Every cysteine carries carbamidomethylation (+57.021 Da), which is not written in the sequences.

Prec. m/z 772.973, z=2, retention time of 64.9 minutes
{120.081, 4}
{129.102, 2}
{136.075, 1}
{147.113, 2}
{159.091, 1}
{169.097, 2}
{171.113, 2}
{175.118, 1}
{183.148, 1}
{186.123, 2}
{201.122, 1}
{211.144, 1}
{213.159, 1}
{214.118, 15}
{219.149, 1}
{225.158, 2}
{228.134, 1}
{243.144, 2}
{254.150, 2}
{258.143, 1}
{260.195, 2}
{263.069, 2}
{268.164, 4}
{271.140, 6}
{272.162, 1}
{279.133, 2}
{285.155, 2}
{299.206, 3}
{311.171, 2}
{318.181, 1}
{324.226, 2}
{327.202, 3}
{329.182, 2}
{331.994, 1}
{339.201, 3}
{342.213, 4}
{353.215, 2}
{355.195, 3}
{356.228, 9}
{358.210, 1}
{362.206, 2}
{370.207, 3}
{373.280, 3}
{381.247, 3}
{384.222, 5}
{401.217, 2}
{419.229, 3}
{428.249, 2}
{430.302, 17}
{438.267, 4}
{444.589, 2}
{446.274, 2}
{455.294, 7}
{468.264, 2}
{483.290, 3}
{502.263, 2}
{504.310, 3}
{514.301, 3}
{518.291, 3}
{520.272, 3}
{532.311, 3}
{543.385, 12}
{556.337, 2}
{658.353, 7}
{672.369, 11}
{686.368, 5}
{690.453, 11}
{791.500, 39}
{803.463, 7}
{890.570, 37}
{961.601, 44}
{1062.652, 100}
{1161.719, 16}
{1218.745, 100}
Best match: GGVLGVTAVTFLGLLK (confidence 99%)
Modified residues: none | Elemental formula: C73H125N17O19 | Theoretical neutral mass: 1543.9338 Da | Matched intensity: 80% | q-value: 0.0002 | Precursor neutral mass: 1543.931 Da
Annotation: 1062.652 is y10; 1218.745 is y12; 961.601 is y9; 791.500 is y7; 890.570 is y8; 430.302 is y4; 1161.719 is y11; 214.118 is b3; 543.385 is y5; 690.453 is y6; 356.228 is a5; 455.294 is a6; 384.222 is b5; 120.081 is F immonium; 299.206 is a4; 483.290 is b6; 419.229 is internal AVTF; 373.280 is y3; 327.202 is b4; 260.195 is y2; 129.102 is y1-H2O; 329.182 is internal GVTA; 186.123 is a3; 171.113 is internal LG; 147.113 is y1; 362.206 is internal TFL; 254.150 is internal VTA-H2O; 318.181 is internal FLG; 201.122 is internal VT; 213.159 is internal VL; 272.162 is internal VTA; 258.143 is internal GVT

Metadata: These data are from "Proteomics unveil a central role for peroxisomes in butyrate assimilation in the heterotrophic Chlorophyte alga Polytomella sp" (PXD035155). The material is from Polytomella sp. SAG 198.80. The sample: strain: SAG 198.80; material: cells; medium: HBP medium with butyrate (1 gC/L); time: exponential growth phase. Proteins were proteolysed with trypsin. Acquired on Q Exactive HF.